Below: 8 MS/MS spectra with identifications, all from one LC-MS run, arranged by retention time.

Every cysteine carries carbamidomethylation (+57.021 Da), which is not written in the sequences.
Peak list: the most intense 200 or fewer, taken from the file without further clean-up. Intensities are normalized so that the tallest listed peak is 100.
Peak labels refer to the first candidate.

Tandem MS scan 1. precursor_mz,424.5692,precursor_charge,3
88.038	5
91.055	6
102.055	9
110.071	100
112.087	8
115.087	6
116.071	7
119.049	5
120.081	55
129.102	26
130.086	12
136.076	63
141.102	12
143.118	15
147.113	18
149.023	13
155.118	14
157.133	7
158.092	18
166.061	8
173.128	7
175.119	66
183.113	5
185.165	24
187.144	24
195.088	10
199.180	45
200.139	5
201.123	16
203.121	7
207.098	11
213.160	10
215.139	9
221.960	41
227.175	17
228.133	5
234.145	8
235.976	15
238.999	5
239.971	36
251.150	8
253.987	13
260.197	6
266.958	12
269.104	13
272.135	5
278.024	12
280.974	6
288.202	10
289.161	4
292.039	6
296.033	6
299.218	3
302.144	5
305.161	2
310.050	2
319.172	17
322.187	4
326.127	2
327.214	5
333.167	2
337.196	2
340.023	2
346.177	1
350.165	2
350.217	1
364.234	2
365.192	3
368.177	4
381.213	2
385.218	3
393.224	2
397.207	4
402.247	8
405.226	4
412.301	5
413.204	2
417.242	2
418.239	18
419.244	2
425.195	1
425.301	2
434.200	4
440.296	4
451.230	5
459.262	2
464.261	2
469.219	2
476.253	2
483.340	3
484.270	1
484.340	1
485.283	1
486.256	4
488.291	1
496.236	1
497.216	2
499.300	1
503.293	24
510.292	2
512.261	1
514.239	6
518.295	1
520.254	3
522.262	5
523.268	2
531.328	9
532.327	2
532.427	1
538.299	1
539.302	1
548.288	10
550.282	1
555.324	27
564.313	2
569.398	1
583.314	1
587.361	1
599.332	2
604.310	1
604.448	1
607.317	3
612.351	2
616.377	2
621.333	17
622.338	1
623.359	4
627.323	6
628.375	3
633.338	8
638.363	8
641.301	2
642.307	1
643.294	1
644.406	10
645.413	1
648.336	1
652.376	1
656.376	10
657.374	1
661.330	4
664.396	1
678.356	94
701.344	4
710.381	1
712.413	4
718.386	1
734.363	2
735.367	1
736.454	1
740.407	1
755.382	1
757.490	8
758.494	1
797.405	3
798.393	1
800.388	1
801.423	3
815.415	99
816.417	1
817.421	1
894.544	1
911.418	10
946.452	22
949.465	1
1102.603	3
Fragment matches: {"175.12": "y1 +R", "451.23": "y3 +FE", "564.31": "y4 +L", "621.33": "y5 +G", "678.36": "y6 +G", "815.42": "y7 +H", "946.45": "y8 +M", "227.18": "b2 +IL", "158.09": "y1-17", "434.20": "y3-17", "604.31": "y5-17", "661.33": "y6-17", "797.41": "y7-18", "798.39": "y7-17", "199.18": "a2", "228.13": "int. GGL", "326.13": "int. MHG", "365.19": "int. HGGL", "368.18": "int. VMH", "425.20": "int. VMHG", "102.06": "immonium E", "110.07": "immonium H", "112.09": "immonium R-17", "120.08": "immonium F", "622.34": "y5 13C", "816.42": "y7 13C", "817.42": "y7 13C2"}
Best candidate: ILVMHGGLFER (confident, 99%)

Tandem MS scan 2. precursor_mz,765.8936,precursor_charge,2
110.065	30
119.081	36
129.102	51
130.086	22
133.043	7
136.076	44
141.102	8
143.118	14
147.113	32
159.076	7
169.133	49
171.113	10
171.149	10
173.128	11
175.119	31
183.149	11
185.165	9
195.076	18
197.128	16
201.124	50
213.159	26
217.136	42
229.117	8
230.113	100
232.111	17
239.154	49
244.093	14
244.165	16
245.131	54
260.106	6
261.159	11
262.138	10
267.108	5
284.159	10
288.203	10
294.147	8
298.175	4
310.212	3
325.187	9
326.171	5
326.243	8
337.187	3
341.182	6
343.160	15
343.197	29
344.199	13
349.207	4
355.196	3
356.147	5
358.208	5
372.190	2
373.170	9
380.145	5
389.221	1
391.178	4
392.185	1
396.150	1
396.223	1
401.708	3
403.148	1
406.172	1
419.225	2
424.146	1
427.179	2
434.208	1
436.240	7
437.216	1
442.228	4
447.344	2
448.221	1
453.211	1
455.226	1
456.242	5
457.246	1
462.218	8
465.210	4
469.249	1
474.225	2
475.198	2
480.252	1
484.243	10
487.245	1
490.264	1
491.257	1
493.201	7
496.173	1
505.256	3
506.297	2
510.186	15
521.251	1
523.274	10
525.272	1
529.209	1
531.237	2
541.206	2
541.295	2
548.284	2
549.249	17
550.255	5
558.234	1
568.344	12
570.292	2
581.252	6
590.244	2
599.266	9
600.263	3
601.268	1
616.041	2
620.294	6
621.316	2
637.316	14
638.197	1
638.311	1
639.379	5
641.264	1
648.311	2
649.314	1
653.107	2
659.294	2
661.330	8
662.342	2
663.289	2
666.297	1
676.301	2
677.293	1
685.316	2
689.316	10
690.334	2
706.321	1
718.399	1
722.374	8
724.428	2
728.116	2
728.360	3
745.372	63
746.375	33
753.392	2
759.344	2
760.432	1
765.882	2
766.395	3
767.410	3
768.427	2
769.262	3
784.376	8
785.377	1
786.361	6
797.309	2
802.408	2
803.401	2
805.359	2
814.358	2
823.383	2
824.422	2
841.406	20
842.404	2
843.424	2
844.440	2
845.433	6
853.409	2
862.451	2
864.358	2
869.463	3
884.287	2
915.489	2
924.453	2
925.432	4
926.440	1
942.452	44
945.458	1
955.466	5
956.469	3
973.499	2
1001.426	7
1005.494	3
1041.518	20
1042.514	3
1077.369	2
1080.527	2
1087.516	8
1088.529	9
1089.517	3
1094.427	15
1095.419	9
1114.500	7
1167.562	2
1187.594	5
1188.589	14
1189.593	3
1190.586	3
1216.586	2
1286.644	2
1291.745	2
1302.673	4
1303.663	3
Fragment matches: {"147.11": "y1 +K", "349.21": "y3 +TT", "436.24": "y4 +S", "523.27": "y5 +S", "637.32": "y6 +N", "784.38": "y7 +F", "841.41": "y8 +G", "942.45": "y9 +T", "1041.52": "y10 +V", "1188.59": "y11 +F", "230.11": "b2 +TQ", "343.20": "b3 +L", "490.26": "b4 +F", "129.10": "y1-18", "130.09": "y1-17", "505.26": "y5-18", "620.29": "y6-17", "823.38": "y8-18", "924.45": "y9-18", "925.43": "y9-17", "325.19": "b3-18", "326.17": "b3-17", "389.22": "int. QLF", "406.17": "int. GFNS", "785.38": "y7 13C", "842.40": "y8 13C", "926.44": "y9-17 13C", "1042.51": "y10 13C", "1189.59": "y11 13C", "1190.59": "y11 13C2"}
Best candidate: TQLFVTGFNSSTTK (confident, 99%)
Further peaks fit a co-eluting peptide: LMVVDQVPVSAEDK (2+), giving b2 245.13, y2 262.14, b3 344.20, y4 462.22, y5 549.25, y7 745.37, y8 844.44

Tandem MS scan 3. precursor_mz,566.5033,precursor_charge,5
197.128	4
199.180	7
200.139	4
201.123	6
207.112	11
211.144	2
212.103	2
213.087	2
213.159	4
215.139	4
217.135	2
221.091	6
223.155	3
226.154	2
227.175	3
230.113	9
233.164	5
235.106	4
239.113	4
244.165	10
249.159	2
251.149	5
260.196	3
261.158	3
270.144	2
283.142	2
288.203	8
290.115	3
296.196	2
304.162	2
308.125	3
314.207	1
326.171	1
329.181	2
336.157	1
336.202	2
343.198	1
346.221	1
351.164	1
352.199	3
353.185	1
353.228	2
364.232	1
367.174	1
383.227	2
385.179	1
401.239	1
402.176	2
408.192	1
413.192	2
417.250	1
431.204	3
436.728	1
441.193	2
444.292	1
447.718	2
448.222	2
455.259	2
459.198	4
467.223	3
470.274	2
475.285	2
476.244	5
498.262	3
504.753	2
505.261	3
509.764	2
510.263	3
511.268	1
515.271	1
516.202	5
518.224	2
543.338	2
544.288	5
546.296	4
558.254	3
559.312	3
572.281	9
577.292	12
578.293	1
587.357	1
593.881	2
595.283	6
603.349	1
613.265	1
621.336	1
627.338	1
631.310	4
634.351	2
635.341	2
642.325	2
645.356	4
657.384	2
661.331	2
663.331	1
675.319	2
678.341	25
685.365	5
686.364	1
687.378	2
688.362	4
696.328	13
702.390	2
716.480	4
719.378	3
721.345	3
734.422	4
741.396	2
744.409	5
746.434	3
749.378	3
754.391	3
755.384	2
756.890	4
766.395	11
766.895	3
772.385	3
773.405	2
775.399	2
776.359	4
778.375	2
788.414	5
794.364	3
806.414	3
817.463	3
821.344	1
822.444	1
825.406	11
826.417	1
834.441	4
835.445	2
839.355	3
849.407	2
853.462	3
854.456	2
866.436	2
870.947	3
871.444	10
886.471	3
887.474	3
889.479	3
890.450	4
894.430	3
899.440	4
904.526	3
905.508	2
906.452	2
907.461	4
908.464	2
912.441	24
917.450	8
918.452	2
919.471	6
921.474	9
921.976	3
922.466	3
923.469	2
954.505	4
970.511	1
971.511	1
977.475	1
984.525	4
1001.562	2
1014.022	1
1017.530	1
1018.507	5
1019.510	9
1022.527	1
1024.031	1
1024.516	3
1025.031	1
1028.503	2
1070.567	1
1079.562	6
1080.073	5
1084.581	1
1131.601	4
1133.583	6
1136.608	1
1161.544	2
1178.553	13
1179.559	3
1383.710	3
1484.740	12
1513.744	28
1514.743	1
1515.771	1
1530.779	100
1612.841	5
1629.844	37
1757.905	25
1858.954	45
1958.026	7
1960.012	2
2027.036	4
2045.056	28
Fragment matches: {"304.16": "y2 +ER", "467.22": "y3 +Y", "595.28": "y4 +Q", "696.33": "y5 +T", "1178.55": "y9", "1530.78": "y12 +PVR", "1629.84": "y13 +V", "1757.91": "y14 +Q", "1858.95": "y15 +T", "1958.03": "y16 +V", "2045.06": "y17 +S", "1079.56": "y18^2 +L", "408.19": "y6-18^2", "1161.54": "y9-17", "1513.74": "y12-17", "756.89": "y12-18^2", "806.41": "y13-18^2", "870.95": "y14-17^2", "921.47": "y15-17^2", "970.51": "y16-18^2", "2027.04": "y17-18", "1014.02": "y17-18^2", "1070.57": "y18-18^2", "853.46": "b8-18", "817.46": "b15-17^2", "197.13": "int. VP", "199.18": "int. LL-28", "201.12": "int. LS", "212.10": "int. TQ-18", "221.09": "int. GY", "223.16": "int. HL-28", "227.18": "int. LL", "230.11": "int. TQ", "239.11": "int. TH", "251.15": "int. HL", "296.20": "int. VPV", "314.21": "int. LLS", "329.18": "int. VTQ", "352.20": "int. THL", "353.23": "int. PVR", "364.23": "int. HLL", "367.17": "int. HTQ", "401.24": "int. LSVT", "402.18": "int. YTH", "459.20": "int. GYTH", "921.98": "y15-17^2 13C", "1080.07": "y18^2 13C", "1179.56": "y9 13C", "1514.74": "y12-17 13C"}
Best candidate: VGYTHLLSVTQVPVRPFTHTQYER (fairly confident, 90%)

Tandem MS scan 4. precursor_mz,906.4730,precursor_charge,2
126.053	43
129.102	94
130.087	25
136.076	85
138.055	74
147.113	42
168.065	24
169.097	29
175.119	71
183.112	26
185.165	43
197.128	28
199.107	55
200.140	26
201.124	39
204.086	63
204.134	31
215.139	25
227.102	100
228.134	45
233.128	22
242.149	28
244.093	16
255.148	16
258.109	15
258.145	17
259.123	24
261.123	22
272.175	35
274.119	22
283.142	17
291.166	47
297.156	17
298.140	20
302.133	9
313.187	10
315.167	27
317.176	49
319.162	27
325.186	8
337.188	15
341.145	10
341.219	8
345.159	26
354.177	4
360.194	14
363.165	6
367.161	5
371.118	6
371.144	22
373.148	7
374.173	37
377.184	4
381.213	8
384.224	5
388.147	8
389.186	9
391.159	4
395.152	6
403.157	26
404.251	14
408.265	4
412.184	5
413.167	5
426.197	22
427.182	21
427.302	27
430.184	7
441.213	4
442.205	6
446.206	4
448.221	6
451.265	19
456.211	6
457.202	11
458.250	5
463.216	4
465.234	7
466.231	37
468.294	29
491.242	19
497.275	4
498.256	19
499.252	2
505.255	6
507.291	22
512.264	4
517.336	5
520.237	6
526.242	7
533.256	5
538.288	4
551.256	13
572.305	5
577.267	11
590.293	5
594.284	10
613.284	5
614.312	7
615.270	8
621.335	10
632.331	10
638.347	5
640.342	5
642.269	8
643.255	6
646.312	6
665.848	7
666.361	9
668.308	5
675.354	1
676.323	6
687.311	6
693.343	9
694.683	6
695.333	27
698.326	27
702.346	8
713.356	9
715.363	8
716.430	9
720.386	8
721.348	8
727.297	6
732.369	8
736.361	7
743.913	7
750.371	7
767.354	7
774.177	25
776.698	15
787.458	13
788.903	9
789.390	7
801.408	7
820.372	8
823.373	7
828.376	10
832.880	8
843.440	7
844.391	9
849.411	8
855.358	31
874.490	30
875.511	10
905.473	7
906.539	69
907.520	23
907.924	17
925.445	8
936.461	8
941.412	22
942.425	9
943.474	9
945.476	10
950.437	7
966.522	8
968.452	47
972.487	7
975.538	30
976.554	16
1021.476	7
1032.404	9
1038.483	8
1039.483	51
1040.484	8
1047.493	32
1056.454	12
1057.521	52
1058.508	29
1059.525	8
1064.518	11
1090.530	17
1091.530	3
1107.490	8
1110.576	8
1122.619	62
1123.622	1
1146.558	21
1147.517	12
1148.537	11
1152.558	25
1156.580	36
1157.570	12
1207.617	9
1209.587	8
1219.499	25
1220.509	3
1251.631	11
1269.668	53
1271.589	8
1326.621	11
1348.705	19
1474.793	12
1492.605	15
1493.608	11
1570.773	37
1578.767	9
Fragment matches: {"175.12": "y1 +R", "468.29": "y4 +PPV", "715.36": "y6 +CS", "844.39": "y7 +E", "943.47": "y8 +V", "1057.52": "y9 +N", "1156.58": "y10 +V", "1269.67": "y11 +L", "1570.77": "y14 +SDV", "242.15": "b2 +QL", "451.27": "y4-17", "698.33": "y6-17", "925.45": "y8-18", "1039.48": "y9-18", "1251.63": "y11-18", "426.20": "b4-18", "427.18": "b4-17", "526.24": "b5-17", "638.35": "b6-18", "1326.62": "b12-18", "1040.48": "y9-18 13C"}
Best candidate: QLSDVLVNVECSPPVR (fairly confident, 90%)

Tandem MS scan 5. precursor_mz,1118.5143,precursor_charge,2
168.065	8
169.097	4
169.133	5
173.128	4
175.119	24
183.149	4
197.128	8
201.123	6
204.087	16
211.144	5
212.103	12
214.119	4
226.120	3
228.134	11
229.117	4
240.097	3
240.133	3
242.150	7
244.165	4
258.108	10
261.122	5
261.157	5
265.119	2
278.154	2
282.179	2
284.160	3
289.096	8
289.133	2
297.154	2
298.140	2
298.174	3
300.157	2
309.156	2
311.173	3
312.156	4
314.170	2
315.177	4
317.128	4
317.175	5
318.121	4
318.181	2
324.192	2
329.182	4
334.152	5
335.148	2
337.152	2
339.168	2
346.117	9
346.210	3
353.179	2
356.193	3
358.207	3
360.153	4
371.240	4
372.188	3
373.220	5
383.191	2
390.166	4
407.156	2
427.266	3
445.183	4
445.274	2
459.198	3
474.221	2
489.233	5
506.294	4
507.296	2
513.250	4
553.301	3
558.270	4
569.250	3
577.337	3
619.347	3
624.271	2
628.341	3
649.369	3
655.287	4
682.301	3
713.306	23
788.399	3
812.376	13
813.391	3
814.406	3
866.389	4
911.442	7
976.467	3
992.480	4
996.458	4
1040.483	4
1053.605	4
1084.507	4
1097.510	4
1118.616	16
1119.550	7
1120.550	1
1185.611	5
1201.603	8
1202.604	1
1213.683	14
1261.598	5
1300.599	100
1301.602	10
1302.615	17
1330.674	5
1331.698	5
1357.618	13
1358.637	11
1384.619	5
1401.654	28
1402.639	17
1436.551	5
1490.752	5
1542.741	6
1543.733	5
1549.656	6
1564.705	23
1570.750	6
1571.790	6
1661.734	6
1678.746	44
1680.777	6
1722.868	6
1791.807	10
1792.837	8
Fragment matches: {"175.12": "y1 +R", "335.15": "y2 +C", "569.25": "y4 +AY", "713.31": "y6 +GS", "812.38": "y7 +V", "911.44": "y8 +V", "1040.48": "y9 +E", "1300.60": "y11 +PY", "1401.65": "y12 +T", "1564.71": "y13 +Y", "1678.75": "y14 +N", "317.13": "b3 +VGC", "445.18": "b4 +Q", "558.27": "b5 +L", "318.12": "y2-17", "1384.62": "y12-17", "1661.73": "y14-17", "655.29": "b6-17", "289.13": "a3", "201.12": "int. EV-28", "228.13": "int. LN", "229.12": "int. EV", "242.15": "int. QL", "261.12": "int. PY", "265.12": "int. YT", "289.10": "int. CQ", "346.12": "int. GCQ", "356.19": "int. QLN", "390.17": "int. PYE", "459.20": "int. GCQL", "489.23": "int. PYEV", "1301.60": "y11 13C"}
Best candidate: VGCQLNYTPYEVVGSAYCR (confident, 99%)

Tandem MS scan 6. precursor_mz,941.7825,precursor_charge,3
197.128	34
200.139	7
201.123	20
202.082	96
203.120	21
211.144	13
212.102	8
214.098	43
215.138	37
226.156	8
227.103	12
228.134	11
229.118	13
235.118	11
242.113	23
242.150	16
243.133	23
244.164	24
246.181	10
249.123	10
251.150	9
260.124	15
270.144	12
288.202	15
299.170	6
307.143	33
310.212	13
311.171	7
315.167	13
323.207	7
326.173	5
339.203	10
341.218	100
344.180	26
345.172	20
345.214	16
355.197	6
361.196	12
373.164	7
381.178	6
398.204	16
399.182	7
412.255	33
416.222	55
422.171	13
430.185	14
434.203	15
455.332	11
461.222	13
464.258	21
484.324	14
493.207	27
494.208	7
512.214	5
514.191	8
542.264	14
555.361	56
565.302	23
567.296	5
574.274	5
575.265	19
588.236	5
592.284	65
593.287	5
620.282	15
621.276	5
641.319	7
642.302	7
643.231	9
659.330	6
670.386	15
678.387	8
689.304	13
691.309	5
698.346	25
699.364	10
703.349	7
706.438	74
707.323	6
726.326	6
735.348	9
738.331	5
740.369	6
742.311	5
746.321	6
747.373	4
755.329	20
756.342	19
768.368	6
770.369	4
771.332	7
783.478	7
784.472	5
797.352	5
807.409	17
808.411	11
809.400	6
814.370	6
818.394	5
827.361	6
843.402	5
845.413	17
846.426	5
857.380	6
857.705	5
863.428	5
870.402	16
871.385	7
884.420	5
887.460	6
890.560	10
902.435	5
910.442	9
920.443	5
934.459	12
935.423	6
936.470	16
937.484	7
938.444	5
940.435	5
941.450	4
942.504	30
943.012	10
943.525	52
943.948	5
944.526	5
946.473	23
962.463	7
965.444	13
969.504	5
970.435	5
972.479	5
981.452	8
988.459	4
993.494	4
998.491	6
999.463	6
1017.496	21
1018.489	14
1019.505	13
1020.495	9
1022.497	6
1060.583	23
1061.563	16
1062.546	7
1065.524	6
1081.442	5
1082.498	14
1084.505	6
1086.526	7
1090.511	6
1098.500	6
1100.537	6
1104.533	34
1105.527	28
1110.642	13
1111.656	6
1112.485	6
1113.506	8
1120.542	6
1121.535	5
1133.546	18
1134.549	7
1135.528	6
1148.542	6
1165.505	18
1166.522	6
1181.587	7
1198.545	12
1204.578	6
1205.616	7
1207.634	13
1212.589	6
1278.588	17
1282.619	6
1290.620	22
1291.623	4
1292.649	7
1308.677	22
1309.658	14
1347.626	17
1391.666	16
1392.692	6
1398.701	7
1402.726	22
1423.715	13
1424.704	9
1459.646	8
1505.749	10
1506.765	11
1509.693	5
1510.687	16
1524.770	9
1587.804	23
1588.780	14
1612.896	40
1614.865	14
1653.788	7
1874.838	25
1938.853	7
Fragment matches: {"246.18": "y2 +VK", "464.26": "y4 +SM", "565.30": "y5 +T", "678.39": "y6 +L", "936.47": "y8 +EE", "542.26": "y9^2 +M(ox)", "1938.85": "y16", "1204.58": "y20^2", "202.08": "b2 +SN", "315.17": "b3 +I", "416.22": "b4 +T", "1398.70": "b12", "1019.51": "y9-64", "1133.55": "y10-64", "1278.59": "y11-18", "398.20": "b4-18", "399.18": "b4-17", "641.32": "b6-17", "1510.69": "b13-17", "1134.55": "y10-64 13C"}
Best candidate: SNITLEVKPWDDEVNM(ox)EELTSMVK (fairly confident, 90%)

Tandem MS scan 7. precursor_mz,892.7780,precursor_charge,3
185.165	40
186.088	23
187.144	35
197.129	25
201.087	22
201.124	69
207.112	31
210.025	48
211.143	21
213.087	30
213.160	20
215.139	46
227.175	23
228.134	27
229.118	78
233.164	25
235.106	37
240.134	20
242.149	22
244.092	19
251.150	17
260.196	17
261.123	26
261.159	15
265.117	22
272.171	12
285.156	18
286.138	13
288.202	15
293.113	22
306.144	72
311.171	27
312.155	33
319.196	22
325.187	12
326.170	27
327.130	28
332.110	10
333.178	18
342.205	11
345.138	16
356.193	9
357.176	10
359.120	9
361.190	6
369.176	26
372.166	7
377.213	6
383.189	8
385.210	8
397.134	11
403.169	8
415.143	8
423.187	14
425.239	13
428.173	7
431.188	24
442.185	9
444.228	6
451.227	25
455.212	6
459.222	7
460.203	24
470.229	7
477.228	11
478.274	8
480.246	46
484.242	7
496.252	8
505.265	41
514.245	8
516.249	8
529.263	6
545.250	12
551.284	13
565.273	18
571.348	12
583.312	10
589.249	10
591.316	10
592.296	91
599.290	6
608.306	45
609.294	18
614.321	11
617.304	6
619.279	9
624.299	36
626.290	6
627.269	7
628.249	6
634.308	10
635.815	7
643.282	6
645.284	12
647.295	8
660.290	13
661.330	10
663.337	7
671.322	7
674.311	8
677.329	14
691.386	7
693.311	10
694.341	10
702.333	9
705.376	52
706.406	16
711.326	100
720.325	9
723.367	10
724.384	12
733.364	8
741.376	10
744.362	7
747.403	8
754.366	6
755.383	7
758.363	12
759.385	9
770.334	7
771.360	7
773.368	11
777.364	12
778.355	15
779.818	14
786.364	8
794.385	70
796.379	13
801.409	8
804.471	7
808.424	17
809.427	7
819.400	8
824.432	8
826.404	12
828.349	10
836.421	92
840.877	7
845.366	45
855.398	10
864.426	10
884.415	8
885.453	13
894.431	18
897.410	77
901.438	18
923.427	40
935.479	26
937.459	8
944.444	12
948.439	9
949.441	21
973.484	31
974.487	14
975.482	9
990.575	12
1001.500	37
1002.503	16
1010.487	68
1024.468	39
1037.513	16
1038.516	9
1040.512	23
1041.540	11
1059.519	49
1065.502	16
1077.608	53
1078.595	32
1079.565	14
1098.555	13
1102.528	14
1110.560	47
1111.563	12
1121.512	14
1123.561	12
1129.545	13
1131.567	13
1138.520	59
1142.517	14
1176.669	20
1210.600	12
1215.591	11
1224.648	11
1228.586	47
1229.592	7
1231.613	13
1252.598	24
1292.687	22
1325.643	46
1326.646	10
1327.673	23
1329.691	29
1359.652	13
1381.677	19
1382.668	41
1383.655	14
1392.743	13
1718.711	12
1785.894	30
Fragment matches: {"333.18": "y3 +GEK", "480.25": "y4 +F", "551.28": "y5 +A", "608.31": "y6 +G", "794.39": "y7 +W", "923.43": "y8 +E", "1024.47": "y9 +T", "1138.52": "y10 +N", "229.12": "b2 +VE", "342.21": "b3 +L", "744.36": "b7", "1001.50": "b9 +KE", "1098.56": "b10 +P", "777.36": "y7-17", "617.30": "y11-18^2", "894.43": "y16-17^2", "201.12": "a2", "1002.50": "b9 13C"}
Best candidate: VELMDGVKEPEVVINTEWGAFGEK (confident, 98%)

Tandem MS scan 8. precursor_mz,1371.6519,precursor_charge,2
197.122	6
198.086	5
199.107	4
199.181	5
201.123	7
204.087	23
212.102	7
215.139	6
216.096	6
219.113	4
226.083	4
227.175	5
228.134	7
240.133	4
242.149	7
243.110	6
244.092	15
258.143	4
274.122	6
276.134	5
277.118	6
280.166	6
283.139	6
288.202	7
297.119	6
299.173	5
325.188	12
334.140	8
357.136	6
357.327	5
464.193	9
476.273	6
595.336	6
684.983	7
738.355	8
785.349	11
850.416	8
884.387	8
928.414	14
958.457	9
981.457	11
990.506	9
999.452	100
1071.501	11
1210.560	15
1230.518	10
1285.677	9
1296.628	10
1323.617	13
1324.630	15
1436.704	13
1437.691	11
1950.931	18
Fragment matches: {"334.14": "b3 +GFE", "928.41": "b9", "999.45": "b10 +A", "1210.56": "b12 +PN", "1323.62": "b13 +I", "1436.70": "b14 +L", "981.46": "b10-18", "283.14": "int. APN", "299.17": "int. GQI", "325.19": "int. PNI", "1324.63": "b13 13C"}
Best candidate: GFELASADHAPNILNQDENEGQILF (fairly confident, 90%)

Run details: The analysed material came from Schistosoma mansoni. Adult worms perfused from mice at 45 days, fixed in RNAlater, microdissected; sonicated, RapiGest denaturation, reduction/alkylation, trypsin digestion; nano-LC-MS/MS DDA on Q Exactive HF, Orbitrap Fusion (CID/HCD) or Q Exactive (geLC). Digestion of the proteins employed trypsin.